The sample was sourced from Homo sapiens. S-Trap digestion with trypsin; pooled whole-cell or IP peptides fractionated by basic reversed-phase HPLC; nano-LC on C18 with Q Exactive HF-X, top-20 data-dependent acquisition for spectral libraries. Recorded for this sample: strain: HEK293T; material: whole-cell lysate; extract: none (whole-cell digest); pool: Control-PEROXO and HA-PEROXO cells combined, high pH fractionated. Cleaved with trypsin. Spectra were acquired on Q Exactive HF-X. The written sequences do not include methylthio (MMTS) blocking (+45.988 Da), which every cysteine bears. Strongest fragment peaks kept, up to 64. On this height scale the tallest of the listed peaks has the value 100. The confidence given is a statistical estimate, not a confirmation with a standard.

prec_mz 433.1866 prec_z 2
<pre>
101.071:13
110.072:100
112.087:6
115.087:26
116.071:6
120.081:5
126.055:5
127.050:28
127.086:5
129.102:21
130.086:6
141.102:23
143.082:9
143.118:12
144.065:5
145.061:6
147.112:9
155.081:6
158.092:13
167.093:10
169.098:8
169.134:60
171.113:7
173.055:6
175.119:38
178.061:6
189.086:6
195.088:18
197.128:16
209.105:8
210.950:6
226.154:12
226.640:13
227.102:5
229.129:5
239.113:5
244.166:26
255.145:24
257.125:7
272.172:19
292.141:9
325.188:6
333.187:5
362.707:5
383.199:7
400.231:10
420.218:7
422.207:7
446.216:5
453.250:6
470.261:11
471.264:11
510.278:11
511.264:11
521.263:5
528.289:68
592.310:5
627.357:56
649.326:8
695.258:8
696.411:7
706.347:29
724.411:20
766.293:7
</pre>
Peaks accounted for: y1 at 175.119 | y6 at 695.258 | y7 at 766.293 | b2 at 171.113 | y1-NH3 at 158.092 | a2 at 143.118 | Q immonium at 101.071 | R-NH3 immonium at 112.087
Possible sequences: {"VAGGCQER": 0.90}
Chemical formula: C32H56N12O12S2
Calculated monoisotopic mass: 864.3582 Da
Mass error: +0.5 ppm
Cleavages seen: 3 of 7
Protein's organism: Homo sapiens
Observed mass: 864.359 Da